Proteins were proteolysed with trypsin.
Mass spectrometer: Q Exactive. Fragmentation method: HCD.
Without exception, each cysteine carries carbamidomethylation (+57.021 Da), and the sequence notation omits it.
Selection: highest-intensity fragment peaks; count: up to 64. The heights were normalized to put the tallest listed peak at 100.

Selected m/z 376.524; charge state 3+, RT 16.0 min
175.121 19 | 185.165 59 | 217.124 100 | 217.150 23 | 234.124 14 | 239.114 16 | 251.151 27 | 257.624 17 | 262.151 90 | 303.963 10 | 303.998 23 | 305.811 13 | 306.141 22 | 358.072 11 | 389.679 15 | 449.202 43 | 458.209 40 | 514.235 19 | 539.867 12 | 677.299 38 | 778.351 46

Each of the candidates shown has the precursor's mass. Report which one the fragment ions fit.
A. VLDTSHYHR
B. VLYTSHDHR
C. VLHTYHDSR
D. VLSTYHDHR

C, that is, VLHTYHDSR. Looking at matched b and y ions, we get 2 for A, 2 for B, 8 for C and 2 for D.

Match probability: 0.99
Ions assigned: 175.121: y1 | 185.165: a2 | 239.114: int HT | 251.151: int LH | 257.624: y4²⁺ | 262.151: y2 | 305.811: y7³⁺ | 389.679: y6²⁺ | 449.202: y7-H2O²⁺ | 458.209: y7²⁺ | 514.235: y4 | 677.299: y5 | 778.351: y6